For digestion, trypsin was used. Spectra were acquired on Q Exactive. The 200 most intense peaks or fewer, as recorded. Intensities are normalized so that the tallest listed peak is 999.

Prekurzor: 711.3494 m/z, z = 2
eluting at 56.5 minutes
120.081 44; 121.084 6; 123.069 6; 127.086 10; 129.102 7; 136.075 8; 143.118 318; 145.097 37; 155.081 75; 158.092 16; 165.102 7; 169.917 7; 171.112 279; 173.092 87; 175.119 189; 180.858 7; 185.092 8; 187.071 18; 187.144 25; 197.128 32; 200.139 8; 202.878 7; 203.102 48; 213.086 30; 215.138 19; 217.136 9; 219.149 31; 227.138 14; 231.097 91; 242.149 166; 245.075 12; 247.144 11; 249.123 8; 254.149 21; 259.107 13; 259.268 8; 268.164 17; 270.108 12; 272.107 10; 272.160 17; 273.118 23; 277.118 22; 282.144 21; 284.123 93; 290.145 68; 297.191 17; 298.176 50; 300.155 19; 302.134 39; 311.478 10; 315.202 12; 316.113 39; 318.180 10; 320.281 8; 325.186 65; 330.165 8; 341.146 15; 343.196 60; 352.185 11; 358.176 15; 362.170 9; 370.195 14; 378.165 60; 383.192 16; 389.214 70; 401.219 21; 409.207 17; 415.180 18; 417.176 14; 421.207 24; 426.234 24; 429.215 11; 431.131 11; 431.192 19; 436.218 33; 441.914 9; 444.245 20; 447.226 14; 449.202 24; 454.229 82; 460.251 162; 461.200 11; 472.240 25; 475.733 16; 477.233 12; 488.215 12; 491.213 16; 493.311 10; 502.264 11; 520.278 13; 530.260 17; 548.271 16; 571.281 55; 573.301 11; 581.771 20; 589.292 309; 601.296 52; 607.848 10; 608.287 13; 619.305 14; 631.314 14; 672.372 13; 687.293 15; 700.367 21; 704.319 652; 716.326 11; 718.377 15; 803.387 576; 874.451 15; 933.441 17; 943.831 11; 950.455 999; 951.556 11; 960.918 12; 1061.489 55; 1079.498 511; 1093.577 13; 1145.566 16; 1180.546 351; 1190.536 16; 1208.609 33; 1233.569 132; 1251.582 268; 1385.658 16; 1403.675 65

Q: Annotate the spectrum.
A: y1 +R at 175.119, y2 +D at 290.145, y3 +V at 389.214, y4 +A at 460.251, y5 +E at 589.292, y6 +D at 704.319, y7 +V at 803.387, y8 +F at 950.455, y8 2+ at 475.733, y9 +E at 1079.498, y10 +T at 1180.546, y11 +A at 1251.582, b2 +GI at 171.112, b3 +A at 242.149, b4 +T at 343.196, b5 +E at 472.240, b6 +F at 619.305, b7 +V at 718.377, y1-NH3 at 158.092, y2-NH3 at 273.118, y5-H2O at 571.281, y6-NH3 at 687.293, y9-H2O at 1061.489, y10-H2O 2+ at 581.771, y11-H2O at 1233.569, b4-H2O at 325.186, b5-H2O at 454.229, b6-H2O at 601.296, b7-H2O at 700.367, a2 at 143.118, a4 at 315.202, a5 at 444.245, internal AT-CO at 145.097, internal AT-H2O at 155.081, internal AT at 173.092, internal TE-CO at 203.102, internal TE-H2O at 213.086, internal FV-CO at 219.149, internal TE at 231.097, internal DE at 245.075, internal FV at 247.144, internal EF-CO at 249.123, internal EF-H2O at 259.107, internal EF at 277.118, internal EAV-H2O at 282.144, internal ATE-H2O at 284.123, internal EAV at 300.155, internal ATE at 302.134, internal DEA at 316.113, internal FVD at 362.170, internal TEF at 378.165, internal VDEA at 415.180, internal ATEF at 449.202, internal TEFV at 477.233, internal EFVD at 491.213, Imm-F at 120.081, Imm-F isotope at 121.084

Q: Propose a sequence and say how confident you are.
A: GIATEFVDEAVDR
Assignment confidence: confident, 99%